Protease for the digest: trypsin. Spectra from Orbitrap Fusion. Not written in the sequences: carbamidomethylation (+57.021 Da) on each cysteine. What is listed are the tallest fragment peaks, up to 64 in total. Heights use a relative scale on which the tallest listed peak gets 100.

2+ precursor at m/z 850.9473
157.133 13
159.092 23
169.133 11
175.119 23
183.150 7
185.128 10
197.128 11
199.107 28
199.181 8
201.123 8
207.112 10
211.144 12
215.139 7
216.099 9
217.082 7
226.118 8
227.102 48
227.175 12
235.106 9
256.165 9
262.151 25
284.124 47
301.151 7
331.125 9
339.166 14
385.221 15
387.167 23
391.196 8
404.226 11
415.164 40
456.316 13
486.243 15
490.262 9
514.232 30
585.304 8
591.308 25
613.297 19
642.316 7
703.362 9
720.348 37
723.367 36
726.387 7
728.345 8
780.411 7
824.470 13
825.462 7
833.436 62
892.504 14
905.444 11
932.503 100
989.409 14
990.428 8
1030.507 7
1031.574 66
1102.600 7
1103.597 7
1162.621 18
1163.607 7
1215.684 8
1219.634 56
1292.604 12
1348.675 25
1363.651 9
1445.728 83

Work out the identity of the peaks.
y1 = 175.119 | y2 = 262.151 | y3 = 391.196 | y4 = 490.262 | y5 = 591.308 | y6 = 720.348 | y7 = 833.436 | y8 = 932.503 | y9 = 1031.574 | y10 = 1162.621 | y11 = 1219.634 | y12 = 1348.675 | y13 = 1445.728 | y13^2 = 723.367 | b3 = 256.165 | int. AL-CO = 157.133 | int. LP-CO = 183.150 | int. AL = 185.128 | int. PE-CO = 199.107 | int. TV = 201.123 | int. LP = 211.144 | int. ES = 217.082 | int. PE = 227.102 | int. PEG = 284.124 | int. PEGM = 415.164 | int. PEGMV = 514.232 | int. PEGMVV = 613.297

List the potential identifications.
AALPEGMVVIETVESR (0.99)